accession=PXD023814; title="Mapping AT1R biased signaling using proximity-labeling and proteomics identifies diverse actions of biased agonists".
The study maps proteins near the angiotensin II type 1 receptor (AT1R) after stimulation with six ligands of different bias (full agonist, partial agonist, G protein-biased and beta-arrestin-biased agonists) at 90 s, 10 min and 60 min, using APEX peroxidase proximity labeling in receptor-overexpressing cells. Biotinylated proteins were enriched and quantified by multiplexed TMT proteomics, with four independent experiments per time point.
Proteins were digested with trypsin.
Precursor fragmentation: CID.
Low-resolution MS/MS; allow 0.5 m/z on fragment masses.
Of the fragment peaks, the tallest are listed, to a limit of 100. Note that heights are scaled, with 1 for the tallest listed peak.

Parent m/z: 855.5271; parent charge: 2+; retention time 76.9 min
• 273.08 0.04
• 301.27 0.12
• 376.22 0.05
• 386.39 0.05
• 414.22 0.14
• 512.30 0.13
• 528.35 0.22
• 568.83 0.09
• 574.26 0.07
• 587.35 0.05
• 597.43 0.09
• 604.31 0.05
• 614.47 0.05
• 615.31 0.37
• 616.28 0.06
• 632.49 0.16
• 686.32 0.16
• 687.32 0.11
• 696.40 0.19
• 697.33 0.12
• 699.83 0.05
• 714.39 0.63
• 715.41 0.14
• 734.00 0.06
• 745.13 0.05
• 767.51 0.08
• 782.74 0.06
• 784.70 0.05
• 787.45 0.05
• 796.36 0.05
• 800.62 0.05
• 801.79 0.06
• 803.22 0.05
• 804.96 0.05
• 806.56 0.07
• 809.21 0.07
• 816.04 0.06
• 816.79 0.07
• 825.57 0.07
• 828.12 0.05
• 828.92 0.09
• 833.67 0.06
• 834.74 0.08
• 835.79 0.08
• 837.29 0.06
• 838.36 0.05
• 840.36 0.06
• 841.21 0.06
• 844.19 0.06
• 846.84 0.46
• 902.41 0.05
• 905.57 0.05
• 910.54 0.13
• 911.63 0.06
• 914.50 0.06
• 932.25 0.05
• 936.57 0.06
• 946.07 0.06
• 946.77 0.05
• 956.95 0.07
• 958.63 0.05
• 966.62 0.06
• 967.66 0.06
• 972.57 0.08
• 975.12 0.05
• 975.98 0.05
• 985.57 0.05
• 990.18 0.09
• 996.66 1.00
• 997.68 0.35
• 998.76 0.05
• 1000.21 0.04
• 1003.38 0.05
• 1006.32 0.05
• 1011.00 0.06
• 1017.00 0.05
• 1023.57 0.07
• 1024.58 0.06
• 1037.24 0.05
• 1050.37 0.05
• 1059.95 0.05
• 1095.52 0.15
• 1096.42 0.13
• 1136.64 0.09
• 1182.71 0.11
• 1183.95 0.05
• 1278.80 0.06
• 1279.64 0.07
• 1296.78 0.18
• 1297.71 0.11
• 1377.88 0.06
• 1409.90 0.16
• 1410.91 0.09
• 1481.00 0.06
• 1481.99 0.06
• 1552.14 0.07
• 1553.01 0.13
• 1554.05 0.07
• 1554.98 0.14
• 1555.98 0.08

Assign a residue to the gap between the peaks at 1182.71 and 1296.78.
The two peaks differ by 114.07; this matches asparagine (N), residue mass 114.04.

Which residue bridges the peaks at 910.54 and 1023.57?
The gap comes to 113.03. The residue that fits is leucine or isoleucine (L/I), residue mass 113.08.

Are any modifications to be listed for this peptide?
Yes, it carries a TMT 6/10/11-plex tag on the N-terminus.

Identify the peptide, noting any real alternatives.
(+229.16)-ALNSVPVIIAAVGTR (confident, 99%)

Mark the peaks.
273.08 → a1
301.27 → b1
386.39 → a2
414.22 → b2
528.35 → b3
574.26 → y6
587.35 → a4
597.43 → b4-H2O
615.31 → b4
616.28 → b4 13C
686.32 → a5
696.40 → b5-H2O
714.39 → b5
715.41 → b5 13C
800.62 → y8
846.84 → prec-H2O^2
910.54 → b7
911.63 → b7 13C
996.66 → y10
997.68 → y10 13C
1023.57 → b8
1024.58 → b8 13C
1095.52 → y11
1096.42 → y11 13C
1136.64 → b9
1182.71 → y12
1279.64 → y13-NH3
1296.78 → y13
1297.71 → y13 13C
1377.88 → b12
1409.90 → y14
1410.91 → y14 13C

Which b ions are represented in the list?
b1, b2, b3, b4, b5, b7, b8, b9 and b12.

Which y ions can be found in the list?
y6, y8, y10, y11, y12, y13 and y14.

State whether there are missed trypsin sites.
No missed cleavages.

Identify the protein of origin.
Rho-related BTB domain-containing protein 3 (RHOBTB3, O94955), residues 122 to 136.